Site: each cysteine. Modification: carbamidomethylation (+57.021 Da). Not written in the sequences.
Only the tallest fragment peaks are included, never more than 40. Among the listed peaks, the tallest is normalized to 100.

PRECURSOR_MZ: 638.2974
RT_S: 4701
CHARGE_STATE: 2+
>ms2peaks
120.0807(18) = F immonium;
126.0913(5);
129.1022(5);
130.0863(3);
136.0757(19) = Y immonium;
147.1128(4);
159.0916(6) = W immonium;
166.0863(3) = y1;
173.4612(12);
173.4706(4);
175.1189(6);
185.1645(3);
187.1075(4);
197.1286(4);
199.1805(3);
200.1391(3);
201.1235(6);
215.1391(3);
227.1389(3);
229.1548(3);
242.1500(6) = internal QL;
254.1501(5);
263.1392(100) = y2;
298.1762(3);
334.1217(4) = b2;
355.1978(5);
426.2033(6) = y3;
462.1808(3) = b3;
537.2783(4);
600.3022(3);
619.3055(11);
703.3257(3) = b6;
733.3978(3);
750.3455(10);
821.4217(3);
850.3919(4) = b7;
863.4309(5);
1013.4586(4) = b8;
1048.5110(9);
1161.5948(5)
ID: WM[Oxidation]QLGAFYPF (98%)
Mods: oxidation on M2; Chemical formula: C64H82N12O14S; Monoisotopic mass: 1274.5794 Da; Termini: one end was not made by the enzyme; Stretches of unproven order: W1-M2, L4-A6

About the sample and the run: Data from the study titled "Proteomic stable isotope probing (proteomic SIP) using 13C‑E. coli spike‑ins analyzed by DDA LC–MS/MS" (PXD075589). The enzyme used for digestion was trypsin. Setup: Orbitrap Fusion, HCD.